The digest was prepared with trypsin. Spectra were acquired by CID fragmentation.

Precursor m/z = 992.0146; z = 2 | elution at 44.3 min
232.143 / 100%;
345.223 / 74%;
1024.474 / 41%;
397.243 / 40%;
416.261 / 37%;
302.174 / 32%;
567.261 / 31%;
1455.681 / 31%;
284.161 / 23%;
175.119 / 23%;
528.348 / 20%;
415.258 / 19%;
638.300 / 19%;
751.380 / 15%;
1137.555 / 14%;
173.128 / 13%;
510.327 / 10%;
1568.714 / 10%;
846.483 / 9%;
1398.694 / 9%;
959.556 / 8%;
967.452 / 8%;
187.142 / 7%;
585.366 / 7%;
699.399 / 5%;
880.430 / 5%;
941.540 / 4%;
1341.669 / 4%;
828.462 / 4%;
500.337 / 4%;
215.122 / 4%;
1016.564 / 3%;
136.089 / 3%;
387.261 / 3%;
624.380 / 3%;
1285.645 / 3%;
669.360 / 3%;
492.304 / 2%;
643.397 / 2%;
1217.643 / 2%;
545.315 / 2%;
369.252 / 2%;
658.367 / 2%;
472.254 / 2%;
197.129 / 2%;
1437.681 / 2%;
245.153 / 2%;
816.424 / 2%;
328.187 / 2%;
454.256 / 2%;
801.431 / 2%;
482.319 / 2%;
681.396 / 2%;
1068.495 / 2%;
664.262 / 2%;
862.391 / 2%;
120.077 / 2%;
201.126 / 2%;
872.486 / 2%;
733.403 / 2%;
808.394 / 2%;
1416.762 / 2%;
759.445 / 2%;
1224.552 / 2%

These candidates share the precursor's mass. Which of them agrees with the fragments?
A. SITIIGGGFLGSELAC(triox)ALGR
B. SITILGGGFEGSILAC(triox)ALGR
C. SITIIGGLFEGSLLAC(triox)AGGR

A fits best. Matched b and y fragment ions: 24 for A, 19 for B and 11 for C.

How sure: probable
Peak labels: 173.128: a2, 175.119: y1, 201.126: b2, 232.143: y2, 284.161: b3-H2O, 302.174: b3, 345.223: y3, 387.261: a4, 397.243: b4-H2O, 415.258: b4, 416.261: y4, 510.327: b5-H2O, 528.348: b5, 567.261: y5, 585.366: b6, 624.380: b7-H2O, 638.300: y6, 681.396: b8-H2O, 699.399: b8, 751.380: y7, 828.462: b9-H2O, 846.483: b9, 880.430: y8, 941.540: b10-H2O, 959.556: b10, 967.452: y9, 1016.564: b11, 1024.474: y10, 1137.555: y11, 1341.669: y13, 1398.694: y14, 1416.762: b15, 1437.681: y15-H2O, 1455.681: y15